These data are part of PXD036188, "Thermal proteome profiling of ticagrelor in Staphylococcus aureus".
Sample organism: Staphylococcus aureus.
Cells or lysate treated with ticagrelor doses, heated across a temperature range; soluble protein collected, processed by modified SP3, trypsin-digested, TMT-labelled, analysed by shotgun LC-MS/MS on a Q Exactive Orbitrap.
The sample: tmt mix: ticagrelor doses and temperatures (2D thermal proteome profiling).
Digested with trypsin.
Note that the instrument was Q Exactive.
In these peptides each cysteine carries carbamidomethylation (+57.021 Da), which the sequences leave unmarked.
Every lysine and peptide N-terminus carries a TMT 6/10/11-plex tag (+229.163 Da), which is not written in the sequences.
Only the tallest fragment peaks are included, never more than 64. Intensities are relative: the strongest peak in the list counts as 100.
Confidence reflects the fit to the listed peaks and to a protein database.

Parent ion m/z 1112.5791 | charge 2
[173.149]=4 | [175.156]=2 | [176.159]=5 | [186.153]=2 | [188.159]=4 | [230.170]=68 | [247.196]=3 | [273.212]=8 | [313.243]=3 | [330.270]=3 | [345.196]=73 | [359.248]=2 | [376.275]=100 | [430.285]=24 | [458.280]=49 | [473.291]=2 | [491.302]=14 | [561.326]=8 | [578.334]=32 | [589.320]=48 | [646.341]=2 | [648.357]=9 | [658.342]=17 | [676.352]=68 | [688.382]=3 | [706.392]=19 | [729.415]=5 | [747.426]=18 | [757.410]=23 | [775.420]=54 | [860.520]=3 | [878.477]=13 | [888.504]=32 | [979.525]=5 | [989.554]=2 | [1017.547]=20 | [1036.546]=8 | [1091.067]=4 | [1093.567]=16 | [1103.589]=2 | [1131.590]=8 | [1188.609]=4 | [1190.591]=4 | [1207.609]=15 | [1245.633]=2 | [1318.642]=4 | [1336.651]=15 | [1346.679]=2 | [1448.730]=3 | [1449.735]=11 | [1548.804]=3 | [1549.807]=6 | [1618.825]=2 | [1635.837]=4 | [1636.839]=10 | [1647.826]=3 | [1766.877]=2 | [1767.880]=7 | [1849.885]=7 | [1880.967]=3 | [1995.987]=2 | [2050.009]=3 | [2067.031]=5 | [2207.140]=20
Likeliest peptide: DLMSVIENGGTTAQSDK
P(correct): 50%
Alternatives: DIMSVIENGGTTAQSDK (50%)
These differ only by I and L, which have the same mass.
Assigned peaks (first sequence):
- 230.17: tag ion
- 345.20: b1+
- 359.25: y1-NH3+
- 376.28: y1+
- 430.29: a2+
- 458.28: b2+
- 473.29: y2-H2O+
- 491.30: y2+
- 561.33: a3+
- 578.33: y3+
- 589.32: b3+
- 648.36: a4+
- 658.34: b4-H2O+
- 676.35: b4+
- 688.38: y4-H2O+
- 706.39: y4+
- 747.43: a5+
- 757.41: b5-H2O+
- 775.42: b5+
- 878.48: y6+
- 888.50: b6+
- 979.53: y7+
- 989.55: a7+
- 1017.55: b7+
- 1036.55: y8+
- 1093.57: y9+
- 1103.59: a8+
- 1131.59: b8+
- 1188.61: b9+
- 1190.59: y10-NH3+
- 1207.61: y10+
- 1245.63: b10+
- 1318.64: y11-H2O+
- 1336.65: y11+
- 1346.68: b11+
- 1449.74: y12+
- 1548.80: y13+
- 1635.84: y14+
- 1766.88: y15+